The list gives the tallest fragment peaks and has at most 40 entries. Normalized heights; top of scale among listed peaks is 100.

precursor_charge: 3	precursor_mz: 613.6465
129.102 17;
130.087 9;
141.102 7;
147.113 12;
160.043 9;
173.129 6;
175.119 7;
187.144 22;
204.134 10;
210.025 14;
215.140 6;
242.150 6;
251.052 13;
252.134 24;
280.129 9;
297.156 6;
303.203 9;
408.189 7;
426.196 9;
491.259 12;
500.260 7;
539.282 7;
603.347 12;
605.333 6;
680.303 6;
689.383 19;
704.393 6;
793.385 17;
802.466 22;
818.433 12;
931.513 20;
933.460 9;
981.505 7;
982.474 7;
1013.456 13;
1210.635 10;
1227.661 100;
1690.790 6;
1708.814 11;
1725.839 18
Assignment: LGLDHEQLDNTSQLQK
Probability correct: 0.90
Lower-ranked matches: none
Mods: none; Calculated mass: 1837.9170 Da; Precursor mass error: +0.4 ppm; Matched intensity: 23%; Bonds covered: 7 of 15; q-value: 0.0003; Protein: X-linked retinitis pigmentosa GTPase regulator (NEMVEDRAFT_v1g163041, A7RV05); Protein positions: 219-234; Order not shown by the fragments: G2-Q7, S12-Q15
Interpreted peaks:
129.102  y(1)-H2O+
130.087  y(1)-NH3+
147.113  y(1)+
603.347  y(5)+
704.393  y(6)+
793.385  b(7)+
818.433  y(7)+
933.460  y(8)+
1708.814  y(15)-NH3+
1725.839  y(15)+

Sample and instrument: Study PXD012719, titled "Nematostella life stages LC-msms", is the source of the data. The origin of the sample is Nematostella vectensis. Digestion was done with trypsin. MS instrument: Q Exactive. Multiply charged fragments may be listed at their singly charged m/z, since the data were charge-deconvoluted.